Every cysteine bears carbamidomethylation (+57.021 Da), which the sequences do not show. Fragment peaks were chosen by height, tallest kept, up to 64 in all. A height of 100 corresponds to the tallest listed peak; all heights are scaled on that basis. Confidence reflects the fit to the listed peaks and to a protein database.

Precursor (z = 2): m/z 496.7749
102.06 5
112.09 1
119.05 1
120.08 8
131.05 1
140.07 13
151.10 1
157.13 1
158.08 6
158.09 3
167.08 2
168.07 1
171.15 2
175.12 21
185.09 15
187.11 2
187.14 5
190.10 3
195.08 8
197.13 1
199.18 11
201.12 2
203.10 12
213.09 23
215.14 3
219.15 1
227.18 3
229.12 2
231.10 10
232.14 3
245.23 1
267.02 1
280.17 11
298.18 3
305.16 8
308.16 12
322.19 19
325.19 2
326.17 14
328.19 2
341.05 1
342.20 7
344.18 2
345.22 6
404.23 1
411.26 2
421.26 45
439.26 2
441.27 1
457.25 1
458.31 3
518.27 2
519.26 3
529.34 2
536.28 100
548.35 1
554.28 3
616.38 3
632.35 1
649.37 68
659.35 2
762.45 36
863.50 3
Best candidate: ETLLDVFR
Assignment confidence: secure, 99%
PTMs: none | Monoisotopic mass: 991.5338 Da | Explained intensity: 79% | Bonds covered: 7 of 7 | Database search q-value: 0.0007 | Protein: Barstar family protein (C7S16_2158, A0AAW9D2Z7) | Position in protein: 160-167 | Precursor neutral mass: 991.535 Da | Residues the ladder does not order: none
Fragment assignments: 175.12 (y1), 322.19 (y2), 421.26 (y3), 536.28 (y4), 649.37 (y5), 325.19 (y5(2+)), 762.45 (y6), 863.50 (y7), 231.10 (b2), 344.18 (b3), 158.09 (y1-NH3), 305.16 (y2-NH3), 404.23 (y3-NH3), 518.27 (y4-H2O), 519.26 (y4-NH3), 213.09 (b2-H2O), 326.17 (b3-H2O), 439.26 (b4-H2O), 554.28 (b5-H2O), 102.06 (a1), 203.10 (a2), 187.14 (int. TL-CO), 197.13 (int. TL-H2O), 199.18 (int. LL-CO), 201.12 (int. LD-CO), 215.14 (int. TL), 227.18 (int. LL), 229.12 (int. LD), 342.20 (int. LLD), 441.27 (int. LLDV), 112.09 (imm. R-NH3), 120.08 (imm. F)

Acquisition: The study covers Homo sapiens and Burkholderia thailandensis. The study applies BONCAT labelling (azidonorleucine incorporated through an engineered methionyl-tRNA synthetase, then biotin click chemistry and streptavidin enrichment) to Burkholderia thailandensis. It profiles the bacterial proteome during infection of A549 human lung epithelial cells and compares it with bacterial monoculture in LB. Input lysates and enriched eluates were analysed, with three biological replicates per condition for the quantitative comparison. Click reaction with biotin-alkyne and streptavidin enrichment; short SDS-PAGE lane cut into 10 bands, in-gel trypsin digestion; nanoLC C18 coupled to Q Exactive, data-dependent top-15, label-free spectral counting. Sample conditions: extract: total lysate (input); fraction: gel band 9. Cleavage enzyme: trypsin. Instrument = Q Exactive.